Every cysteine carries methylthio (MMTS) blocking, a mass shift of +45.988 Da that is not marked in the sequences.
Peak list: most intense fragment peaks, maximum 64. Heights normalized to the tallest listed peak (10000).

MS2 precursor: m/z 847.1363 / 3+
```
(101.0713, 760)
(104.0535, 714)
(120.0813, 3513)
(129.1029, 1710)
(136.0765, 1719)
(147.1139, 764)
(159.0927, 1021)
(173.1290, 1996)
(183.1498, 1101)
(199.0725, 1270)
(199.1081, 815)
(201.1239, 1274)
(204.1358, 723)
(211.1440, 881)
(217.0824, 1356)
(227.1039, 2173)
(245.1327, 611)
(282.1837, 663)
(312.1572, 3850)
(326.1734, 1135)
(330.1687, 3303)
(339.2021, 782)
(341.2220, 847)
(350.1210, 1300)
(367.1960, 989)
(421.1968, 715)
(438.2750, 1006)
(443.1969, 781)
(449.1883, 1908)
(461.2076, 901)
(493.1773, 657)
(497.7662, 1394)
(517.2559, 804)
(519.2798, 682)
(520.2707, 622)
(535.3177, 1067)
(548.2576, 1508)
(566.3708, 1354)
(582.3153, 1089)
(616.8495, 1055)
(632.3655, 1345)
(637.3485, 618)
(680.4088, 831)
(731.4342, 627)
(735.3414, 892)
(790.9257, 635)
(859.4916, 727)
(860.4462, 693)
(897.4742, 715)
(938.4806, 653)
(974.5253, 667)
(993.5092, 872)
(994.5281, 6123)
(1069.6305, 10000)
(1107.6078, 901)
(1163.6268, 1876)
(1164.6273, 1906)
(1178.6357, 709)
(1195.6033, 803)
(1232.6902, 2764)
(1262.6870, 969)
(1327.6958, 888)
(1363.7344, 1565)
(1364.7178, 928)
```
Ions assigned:
147.1139  y1 +K
897.4742  y7
994.5281  y8 +P
497.7662  y8^2
1107.6078  y9 +I
1178.6357  y10 +A
201.1239  b2 +IS
637.3485  b5 +HWL
993.5092  b8 +INE
1163.6268  b10 +LG
582.3153  b10^2
1262.6870  b11 +V
129.1029  y1-H2O
173.1290  a2
282.1837  internal AIP
341.2220  internal LIN
735.3414  internal PPTEFY
120.0813  immonium F
136.0765  immonium Y
159.0927  immonium W
1164.6273  b10 M+1
Peptide candidates:
- ISHWLINELGVVAIPPTEFYIK, 90%
Modified residues: none; Molecular formula: C123H187N27O31; Theoretical neutral mass: 2538.3886 Da; Share of listed intensity explained: 35%; Bonds covered: 10 of 21; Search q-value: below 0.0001; Source protein: Probable kynurenine--oxoglutarate transaminase BNA3 (BNA3, P47039); Protein positions: 388-409; Precursor neutral mass: 2538.387 Da; Order not shown by the fragments: I1-S2, H3-L5, I6-E8, L9-G10, P16-I21

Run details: The sample material stems from Saccharomyces cerevisiae. The study screens AMPylated (and phosphorylated) proteins in yeast mitochondria from wild-type cells and cells lacking the SelO-family AMPylase Fmp40. Percoll-purified mitochondria from both strains were analysed label-free, alongside Trx3-myc pull-downs from both backgrounds. A role for Atp16 serine 29 modification in ATP synthase coupling was then tested with point mutants. Conditions of this sample: material: mitochondria; method: Orbitrap Exploris 480, DDA positive mode. Protease for the digest: trypsin.